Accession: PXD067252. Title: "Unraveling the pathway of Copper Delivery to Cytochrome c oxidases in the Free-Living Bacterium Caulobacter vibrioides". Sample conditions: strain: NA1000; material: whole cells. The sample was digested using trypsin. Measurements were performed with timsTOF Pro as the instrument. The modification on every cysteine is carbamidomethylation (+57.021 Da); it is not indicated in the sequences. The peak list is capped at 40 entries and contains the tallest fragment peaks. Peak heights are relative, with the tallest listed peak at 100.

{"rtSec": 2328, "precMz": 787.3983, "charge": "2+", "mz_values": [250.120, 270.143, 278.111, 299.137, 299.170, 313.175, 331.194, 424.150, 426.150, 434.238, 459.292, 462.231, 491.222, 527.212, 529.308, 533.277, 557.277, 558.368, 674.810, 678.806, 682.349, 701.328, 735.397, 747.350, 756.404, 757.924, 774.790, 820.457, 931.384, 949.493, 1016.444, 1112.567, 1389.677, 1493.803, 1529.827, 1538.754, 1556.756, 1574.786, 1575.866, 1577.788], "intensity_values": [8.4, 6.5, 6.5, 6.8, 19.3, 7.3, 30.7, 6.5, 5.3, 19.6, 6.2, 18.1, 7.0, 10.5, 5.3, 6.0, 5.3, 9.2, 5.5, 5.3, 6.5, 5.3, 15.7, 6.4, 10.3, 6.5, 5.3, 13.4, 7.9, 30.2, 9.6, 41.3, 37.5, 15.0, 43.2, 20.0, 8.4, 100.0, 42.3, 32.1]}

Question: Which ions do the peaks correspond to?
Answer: 331.194: y3, 459.292: y4, 558.368: y5, 820.457: y7, 949.493: y8, 1112.567: y9, 1389.677: y11, 299.170: b3, 462.231: b4, 1016.444: b8, 434.238: a4

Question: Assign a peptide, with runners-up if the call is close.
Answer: {"AINYYEDFVKPSK": "99%"}

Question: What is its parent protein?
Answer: Lysine--tRNA ligase (lysS, B8GXH3), residues 450 to 462.

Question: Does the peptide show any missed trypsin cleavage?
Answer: No site was missed.